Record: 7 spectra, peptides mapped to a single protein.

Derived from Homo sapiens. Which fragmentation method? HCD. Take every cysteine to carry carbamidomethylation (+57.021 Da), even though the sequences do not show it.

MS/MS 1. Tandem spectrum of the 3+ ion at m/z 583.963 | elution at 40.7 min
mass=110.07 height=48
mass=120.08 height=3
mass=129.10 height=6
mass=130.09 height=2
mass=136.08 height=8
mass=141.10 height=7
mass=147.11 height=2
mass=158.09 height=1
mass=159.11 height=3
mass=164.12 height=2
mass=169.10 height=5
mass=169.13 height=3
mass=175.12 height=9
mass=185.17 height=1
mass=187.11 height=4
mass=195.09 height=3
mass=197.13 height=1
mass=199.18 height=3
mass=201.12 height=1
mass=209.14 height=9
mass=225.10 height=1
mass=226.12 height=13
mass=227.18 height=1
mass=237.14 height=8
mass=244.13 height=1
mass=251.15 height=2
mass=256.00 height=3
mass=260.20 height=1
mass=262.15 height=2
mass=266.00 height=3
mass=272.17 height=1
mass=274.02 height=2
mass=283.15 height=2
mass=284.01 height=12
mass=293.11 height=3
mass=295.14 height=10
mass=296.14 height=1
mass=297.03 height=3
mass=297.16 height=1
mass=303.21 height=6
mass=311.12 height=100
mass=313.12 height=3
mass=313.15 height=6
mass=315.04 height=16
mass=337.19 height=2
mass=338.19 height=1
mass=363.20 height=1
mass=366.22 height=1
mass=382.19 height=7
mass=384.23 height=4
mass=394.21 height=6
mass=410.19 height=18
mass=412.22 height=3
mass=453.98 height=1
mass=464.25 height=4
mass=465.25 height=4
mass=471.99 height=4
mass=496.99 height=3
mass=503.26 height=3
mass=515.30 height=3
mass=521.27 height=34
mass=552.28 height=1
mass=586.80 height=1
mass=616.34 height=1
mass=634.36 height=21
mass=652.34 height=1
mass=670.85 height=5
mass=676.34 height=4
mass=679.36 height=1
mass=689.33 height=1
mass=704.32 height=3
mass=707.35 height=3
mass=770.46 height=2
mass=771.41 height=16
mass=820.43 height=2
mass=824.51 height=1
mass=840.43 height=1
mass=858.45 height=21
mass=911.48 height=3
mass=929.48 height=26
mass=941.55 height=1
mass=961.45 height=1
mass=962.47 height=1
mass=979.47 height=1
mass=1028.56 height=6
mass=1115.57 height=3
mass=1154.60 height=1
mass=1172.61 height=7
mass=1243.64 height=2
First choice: (+42.01)-MHVPAGSVASHLGTTSR (99%)
Assignments:
175.12	y1
262.15	y2
363.20	y3
464.25	y4
521.27	y5
634.36	y6
771.41	y7
858.45	y8
929.48	y9
465.25	y9 2+
1028.56	y10
1172.61	y12
586.80	y12 2+
1243.64	y13
670.85	y14 2+
311.12	b2
410.19	b3
979.47	b10
158.09	y1-NH3
503.26	y5-H2O
616.34	y6-H2O
840.43	y8-H2O
1154.60	y12-H2O
293.11	b2-H2O
704.32	b7-H2O
382.19	a3
141.10	int(PA-CO)
159.11	int(SV-CO)
169.10	int(PA)
169.13	int(VP-CO)
187.11	int(SV)
197.13	int(VP)
209.14	int(HV-CO)
225.10	int(SH)
226.12	int(PAG)
237.14	int(HV)
244.13	int(GSV)
251.15	int(HL)
296.14	int(ASH)
313.15	int(PAGS)
338.19	int(SHL)
412.22	int(PAGSV)
110.07	imm(H)

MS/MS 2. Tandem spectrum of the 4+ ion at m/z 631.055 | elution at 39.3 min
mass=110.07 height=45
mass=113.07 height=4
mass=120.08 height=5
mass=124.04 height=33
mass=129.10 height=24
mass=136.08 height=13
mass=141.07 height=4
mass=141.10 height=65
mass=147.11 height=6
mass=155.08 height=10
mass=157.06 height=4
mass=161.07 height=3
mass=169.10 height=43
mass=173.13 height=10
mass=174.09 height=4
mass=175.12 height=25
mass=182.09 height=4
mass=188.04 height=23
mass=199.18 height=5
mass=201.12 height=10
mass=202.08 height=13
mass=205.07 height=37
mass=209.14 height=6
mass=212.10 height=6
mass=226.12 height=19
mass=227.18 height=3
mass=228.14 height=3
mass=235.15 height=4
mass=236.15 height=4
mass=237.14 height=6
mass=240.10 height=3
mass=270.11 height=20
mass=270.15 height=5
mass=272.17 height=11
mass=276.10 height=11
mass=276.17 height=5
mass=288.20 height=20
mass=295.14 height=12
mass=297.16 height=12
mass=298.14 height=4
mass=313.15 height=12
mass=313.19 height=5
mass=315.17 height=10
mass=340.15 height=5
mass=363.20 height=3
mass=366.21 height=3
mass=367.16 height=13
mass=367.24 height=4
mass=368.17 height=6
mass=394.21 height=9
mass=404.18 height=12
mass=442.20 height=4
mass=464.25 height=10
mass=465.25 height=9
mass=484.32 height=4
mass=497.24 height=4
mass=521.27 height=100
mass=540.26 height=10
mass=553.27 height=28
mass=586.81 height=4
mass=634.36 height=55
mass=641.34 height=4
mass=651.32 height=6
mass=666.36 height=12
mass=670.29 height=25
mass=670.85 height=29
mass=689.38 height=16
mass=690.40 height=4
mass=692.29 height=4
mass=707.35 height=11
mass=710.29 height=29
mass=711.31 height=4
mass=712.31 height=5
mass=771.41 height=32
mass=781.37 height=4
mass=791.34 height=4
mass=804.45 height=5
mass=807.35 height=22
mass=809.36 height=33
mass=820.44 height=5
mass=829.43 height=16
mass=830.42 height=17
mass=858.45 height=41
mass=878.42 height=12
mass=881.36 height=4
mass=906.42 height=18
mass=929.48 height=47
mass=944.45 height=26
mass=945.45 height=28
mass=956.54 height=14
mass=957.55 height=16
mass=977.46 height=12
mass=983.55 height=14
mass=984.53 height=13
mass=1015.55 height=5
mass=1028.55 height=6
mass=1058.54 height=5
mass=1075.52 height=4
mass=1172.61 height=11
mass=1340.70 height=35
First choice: GM(+15.99)APPGDTAMHVPAGSVASHLGTTSR (99%)
Assignments:
175.12	y1
363.20	y3
464.25	y4
521.27	y5
634.36	y6
771.41	y7
858.45	y8
929.48	y9
465.25	y9 2+
1028.55	y10
1172.61	y12
586.81	y12 2+
1340.70	y14
670.85	y14 2+
205.07	b2
276.10	b3
141.07	b2-CH4SO
212.10	b3-CH4SO
226.12	int(PAG)
270.11	int(PGD)
313.15	int(PAGS)
315.17	int(AGSV)
340.15	int(AMH)
367.16	int(PPGD)
368.17	int(MHV)
442.20	int(PGDTA)
110.07	imm(H)

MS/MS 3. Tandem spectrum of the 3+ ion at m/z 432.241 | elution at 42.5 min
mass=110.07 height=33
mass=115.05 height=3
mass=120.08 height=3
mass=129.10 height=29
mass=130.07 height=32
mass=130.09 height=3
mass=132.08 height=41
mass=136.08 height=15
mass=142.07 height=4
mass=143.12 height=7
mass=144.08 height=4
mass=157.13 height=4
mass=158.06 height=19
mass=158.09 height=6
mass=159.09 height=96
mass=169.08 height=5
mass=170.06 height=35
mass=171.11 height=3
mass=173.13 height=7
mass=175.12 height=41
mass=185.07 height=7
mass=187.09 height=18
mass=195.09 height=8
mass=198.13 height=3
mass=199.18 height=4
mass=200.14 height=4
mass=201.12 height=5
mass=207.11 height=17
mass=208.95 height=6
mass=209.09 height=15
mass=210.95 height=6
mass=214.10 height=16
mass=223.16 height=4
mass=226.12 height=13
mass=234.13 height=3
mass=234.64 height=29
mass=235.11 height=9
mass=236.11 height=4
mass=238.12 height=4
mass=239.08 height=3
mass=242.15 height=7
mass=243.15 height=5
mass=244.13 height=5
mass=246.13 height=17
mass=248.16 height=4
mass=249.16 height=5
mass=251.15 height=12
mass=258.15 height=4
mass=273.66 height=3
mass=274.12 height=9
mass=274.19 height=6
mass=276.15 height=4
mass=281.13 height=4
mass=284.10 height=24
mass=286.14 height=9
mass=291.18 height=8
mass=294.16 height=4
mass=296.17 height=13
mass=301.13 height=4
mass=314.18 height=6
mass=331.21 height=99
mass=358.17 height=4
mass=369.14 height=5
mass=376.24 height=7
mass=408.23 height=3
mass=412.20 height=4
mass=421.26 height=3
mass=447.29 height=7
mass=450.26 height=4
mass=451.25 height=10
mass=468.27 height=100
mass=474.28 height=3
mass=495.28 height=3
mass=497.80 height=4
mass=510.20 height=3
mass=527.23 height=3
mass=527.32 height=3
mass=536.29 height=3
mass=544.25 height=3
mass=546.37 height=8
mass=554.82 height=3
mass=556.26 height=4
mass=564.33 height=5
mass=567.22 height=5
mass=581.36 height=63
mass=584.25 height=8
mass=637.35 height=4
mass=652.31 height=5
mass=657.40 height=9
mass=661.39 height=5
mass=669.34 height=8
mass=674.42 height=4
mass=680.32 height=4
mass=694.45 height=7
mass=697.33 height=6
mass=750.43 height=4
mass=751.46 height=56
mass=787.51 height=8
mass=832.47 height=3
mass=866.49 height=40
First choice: WNKDGILHGVR (99%)
Assignments:
175.12	y1
274.19	y2
331.21	y3
468.27	y4
234.64	y4 2+
581.36	y5
291.18	y5 2+
694.45	y6
751.46	y7
376.24	y7 2+
866.49	y8
497.80	y9 2+
554.82	y10 2+
301.13	b2
544.25	b4
158.09	y1-NH3
314.18	y3-NH3
450.26	y4-H2O
451.25	y4-NH3
564.33	y5-NH3
284.10	b2-NH3
412.20	b3-NH3
527.23	b4-NH3
584.25	b5-NH3
697.33	b6-NH3
143.12	int(GI-CO)
171.11	int(GI)
195.09	int(HG)
223.16	int(LH-CO)
243.15	int(NK)
244.13	int(KD)
251.15	int(LH)
286.14	int(DGI)
294.16	int(HGV)
358.17	int(NKD)
421.26	int(GILH)
110.07	imm(H)
159.09	imm(W)

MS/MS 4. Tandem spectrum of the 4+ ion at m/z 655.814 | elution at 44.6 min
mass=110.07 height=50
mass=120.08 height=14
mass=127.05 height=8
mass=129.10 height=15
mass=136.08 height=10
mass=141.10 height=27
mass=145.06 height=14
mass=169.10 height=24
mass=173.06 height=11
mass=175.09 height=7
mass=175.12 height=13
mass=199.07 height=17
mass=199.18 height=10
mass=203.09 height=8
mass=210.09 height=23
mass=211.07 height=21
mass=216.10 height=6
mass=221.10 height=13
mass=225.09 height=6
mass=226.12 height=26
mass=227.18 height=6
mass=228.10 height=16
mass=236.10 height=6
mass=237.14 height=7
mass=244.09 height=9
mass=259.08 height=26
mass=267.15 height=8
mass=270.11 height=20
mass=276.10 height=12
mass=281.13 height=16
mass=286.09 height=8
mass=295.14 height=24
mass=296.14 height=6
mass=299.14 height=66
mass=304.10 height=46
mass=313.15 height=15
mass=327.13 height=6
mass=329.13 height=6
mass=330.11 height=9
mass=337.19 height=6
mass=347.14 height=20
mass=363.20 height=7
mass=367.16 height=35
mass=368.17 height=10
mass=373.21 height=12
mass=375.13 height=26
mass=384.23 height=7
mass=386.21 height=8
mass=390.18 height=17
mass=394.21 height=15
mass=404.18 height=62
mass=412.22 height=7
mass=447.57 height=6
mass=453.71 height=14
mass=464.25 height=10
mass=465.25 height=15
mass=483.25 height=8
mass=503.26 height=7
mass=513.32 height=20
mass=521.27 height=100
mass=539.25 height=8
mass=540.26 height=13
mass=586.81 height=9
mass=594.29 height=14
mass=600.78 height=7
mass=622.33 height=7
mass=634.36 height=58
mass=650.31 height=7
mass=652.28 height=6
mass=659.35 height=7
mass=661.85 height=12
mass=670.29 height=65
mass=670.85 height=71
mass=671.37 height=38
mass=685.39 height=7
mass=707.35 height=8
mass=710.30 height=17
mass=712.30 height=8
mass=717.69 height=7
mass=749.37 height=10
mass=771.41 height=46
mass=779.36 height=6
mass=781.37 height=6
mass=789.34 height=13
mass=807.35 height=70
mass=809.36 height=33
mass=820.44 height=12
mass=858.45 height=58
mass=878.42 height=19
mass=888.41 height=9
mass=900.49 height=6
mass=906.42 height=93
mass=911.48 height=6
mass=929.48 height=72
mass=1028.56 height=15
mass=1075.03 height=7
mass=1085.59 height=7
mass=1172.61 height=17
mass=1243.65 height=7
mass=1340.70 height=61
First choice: N(+0.98)GMAPPGDTAMHVPAGSVASHLGTTSR (99%)
Assignments:
175.12	y1
363.20	y3
464.25	y4
521.27	y5
634.36	y6
771.41	y7
386.21	y7 2+
858.45	y8
929.48	y9
465.25	y9 2+
1028.56	y10
1172.61	y12
586.81	y12 2+
1243.65	y13
622.33	y13 2+
1340.70	y14
670.85	y14 2+
447.57	y14 3+
1075.03	y22 2+
749.37	y23 3+
173.06	b2
304.10	b3
375.13	b4
503.26	y5-H2O
911.48	y9-H2O
661.85	y14-H2O 2+
286.09	b3-H2O
145.06	a2
276.10	a3
347.14	a4
216.10	int(AGS)
226.12	int(PAG)
270.11	int(PGD)
313.15	int(PAGS)
367.16	int(PPGD)
373.21	int(LGTT)
412.22	int(PAGSV)
539.25	int(PPGDTA)
110.07	imm(H)

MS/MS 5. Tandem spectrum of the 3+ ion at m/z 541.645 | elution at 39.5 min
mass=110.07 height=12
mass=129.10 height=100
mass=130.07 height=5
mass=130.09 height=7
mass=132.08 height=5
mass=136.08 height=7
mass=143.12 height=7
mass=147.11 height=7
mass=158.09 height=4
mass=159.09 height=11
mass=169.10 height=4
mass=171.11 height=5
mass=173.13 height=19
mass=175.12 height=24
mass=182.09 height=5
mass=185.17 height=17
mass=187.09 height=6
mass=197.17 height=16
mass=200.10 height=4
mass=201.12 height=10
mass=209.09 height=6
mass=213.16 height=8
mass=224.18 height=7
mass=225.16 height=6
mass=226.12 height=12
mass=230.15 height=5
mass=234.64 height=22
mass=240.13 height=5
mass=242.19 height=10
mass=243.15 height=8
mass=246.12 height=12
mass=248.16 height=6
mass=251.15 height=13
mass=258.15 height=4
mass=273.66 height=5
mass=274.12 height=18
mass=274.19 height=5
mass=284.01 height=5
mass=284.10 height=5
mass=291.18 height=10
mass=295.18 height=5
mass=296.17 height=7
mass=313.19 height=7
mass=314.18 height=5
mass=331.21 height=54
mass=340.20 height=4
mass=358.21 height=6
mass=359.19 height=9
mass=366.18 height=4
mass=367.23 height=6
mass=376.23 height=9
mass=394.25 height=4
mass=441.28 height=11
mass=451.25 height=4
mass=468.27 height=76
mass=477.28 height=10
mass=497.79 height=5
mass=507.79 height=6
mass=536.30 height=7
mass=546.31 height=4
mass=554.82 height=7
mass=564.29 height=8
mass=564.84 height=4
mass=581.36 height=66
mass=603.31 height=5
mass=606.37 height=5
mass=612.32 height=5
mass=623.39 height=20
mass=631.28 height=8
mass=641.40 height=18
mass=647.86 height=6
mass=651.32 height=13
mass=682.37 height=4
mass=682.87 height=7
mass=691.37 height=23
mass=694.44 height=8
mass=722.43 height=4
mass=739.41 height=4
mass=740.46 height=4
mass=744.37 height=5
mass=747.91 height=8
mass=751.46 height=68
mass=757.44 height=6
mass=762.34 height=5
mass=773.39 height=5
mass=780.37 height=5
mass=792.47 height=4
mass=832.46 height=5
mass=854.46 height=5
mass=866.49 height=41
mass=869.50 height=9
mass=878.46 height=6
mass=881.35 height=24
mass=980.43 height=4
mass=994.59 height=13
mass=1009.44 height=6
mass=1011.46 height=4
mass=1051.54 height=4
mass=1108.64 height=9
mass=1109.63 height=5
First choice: KLSWNKDGILHGVR (99%)
Assignments:
175.12	y1
274.19	y2
331.21	y3
468.27	y4
234.64	y4 2+
581.36	y5
291.18	y5 2+
694.44	y6
751.46	y7
866.49	y8
994.59	y9
497.79	y9 2+
554.82	y10 2+
647.86	y11 2+
691.37	y12 2+
747.91	y13 2+
242.19	b2
757.44	b6
158.09	y1-NH3
314.18	y3-NH3
546.31	y10-NH3 2+
682.37	y12-H2O 2+
739.41	y13-NH3 2+
224.18	b2-H2O
225.16	b2-NH3
612.32	b5-NH3
854.46	b7-H2O
143.12	int(GI-CO)
171.11	int(GI)
173.13	int(LS-CO)
201.12	int(LS)
243.15	int(NK)
246.12	int(SW-CO)
251.15	int(LH)
274.12	int(SW)
110.07	imm(H)
159.09	imm(W)

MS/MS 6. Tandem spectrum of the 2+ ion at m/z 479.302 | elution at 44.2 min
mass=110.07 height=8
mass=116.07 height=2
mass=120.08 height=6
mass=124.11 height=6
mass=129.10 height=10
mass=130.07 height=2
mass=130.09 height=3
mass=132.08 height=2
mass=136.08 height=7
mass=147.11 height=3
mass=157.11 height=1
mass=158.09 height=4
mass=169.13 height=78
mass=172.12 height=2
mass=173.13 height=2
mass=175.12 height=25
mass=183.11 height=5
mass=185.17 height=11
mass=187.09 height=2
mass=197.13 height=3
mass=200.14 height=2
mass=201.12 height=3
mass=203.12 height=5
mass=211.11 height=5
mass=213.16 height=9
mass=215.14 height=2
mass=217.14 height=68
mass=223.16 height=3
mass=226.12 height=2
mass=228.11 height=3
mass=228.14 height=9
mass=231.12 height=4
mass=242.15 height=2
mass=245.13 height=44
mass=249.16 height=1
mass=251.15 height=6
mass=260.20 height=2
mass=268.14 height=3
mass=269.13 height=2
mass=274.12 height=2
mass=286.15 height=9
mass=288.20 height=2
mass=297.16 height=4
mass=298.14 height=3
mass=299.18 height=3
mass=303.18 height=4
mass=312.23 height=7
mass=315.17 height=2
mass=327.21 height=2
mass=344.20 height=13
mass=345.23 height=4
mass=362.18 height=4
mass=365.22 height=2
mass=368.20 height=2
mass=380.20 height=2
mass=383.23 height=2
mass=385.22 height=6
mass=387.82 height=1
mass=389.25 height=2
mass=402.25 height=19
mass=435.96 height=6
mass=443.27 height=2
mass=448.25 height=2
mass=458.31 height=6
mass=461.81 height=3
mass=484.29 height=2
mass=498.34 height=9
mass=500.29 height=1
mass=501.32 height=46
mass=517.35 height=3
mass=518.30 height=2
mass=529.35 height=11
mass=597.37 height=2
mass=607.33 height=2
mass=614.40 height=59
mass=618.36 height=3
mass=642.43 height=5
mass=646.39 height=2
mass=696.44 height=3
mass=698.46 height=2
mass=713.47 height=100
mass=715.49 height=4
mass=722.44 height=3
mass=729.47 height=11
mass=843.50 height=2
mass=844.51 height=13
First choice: IMVLVVQR (99%)
Assignments:
175.12	y1
303.18	y2
402.25	y3
501.32	y4
614.40	y5
713.47	y6
844.51	y7
245.13	b2
344.20	b3
157.11	y1-H2O
158.09	y1-NH3
286.15	y2-NH3
385.22	y3-NH3
484.29	y4-NH3
597.37	y5-NH3
696.44	y6-NH3
217.14	a2
185.17	int(VL-CO)
200.14	int(VQ-CO)
203.12	int(MV-CO)
213.16	int(VL)
228.14	int(VQ)
231.12	int(MV)
312.23	int(VLV)
327.21	int(VVQ)
443.27	int(MVLV)

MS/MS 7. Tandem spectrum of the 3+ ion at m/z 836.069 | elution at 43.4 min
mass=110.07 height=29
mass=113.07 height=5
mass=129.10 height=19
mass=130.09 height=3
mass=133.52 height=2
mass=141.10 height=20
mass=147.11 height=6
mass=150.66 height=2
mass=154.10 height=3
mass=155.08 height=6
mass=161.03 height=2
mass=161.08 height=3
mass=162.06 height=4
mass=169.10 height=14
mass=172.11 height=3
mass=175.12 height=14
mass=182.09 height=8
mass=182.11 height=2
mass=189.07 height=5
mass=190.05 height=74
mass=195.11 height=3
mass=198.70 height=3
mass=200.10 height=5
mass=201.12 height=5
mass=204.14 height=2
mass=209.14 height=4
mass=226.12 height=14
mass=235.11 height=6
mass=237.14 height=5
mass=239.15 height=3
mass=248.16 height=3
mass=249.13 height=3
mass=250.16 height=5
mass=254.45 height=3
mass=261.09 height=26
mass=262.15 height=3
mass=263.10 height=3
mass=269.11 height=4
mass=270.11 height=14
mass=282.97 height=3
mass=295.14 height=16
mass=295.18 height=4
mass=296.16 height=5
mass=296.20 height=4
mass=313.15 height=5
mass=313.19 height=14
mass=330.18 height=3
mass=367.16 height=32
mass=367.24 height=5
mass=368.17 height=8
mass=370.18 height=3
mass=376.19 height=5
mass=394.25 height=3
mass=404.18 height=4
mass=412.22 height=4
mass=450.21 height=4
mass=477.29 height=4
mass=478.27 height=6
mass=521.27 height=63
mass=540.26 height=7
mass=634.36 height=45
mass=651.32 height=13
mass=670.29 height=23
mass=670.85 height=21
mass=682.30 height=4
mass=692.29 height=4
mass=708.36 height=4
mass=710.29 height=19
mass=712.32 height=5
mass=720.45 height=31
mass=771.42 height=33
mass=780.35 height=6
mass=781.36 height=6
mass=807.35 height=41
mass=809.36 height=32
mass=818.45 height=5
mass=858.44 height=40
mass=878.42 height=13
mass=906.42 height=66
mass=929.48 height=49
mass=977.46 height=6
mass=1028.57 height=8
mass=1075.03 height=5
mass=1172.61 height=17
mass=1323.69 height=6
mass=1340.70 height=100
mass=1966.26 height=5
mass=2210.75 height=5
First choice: (+42.01)-M(+15.99)APPGDTAMHVPAGSVASHLGTTSR (99%)
Assignments:
175.12	y1
262.15	y2
521.27	y5
634.36	y6
771.42	y7
858.44	y8
929.48	y9
1172.61	y12
1340.70	y14
670.85	y14 2+
1075.03	y22 2+
190.05	b1
261.09	b2
1323.69	y14-NH3
710.29	b7-H2O
780.35	b16-H2O 2+
162.06	a1
141.10	int(AP-CO)
155.08	int(PG)
169.10	int(AP)
195.11	int(PP)
209.14	int(HV-CO)
226.12	int(PAG)
237.14	int(HV)
269.11	int(MH)
270.11	int(PGD)
313.15	int(PAGS)
367.16	int(PPGD)
412.22	int(PAGSV)
110.07	imm(H)

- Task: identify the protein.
  Tumor necrosis factor ligand superfamily member 8 (TNFSF8, P32971).

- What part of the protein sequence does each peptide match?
  NGMAPPGDTAMHVPAGSVASHLGTTSR (10-36), GMAPPGDTAMHVPAGSVASHLGTTSR (11-36), MAPPGDTAMHVPAGSVASHLGTTSR (12-36), MHVPAGSVASHLGTTSR (20-36), IMVLVVQR (57-64), KLSWNKDGILHGVR (112-125), WNKDGILHGVR (115-125).

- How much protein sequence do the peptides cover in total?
  In residues: 49 of 234, or 21%.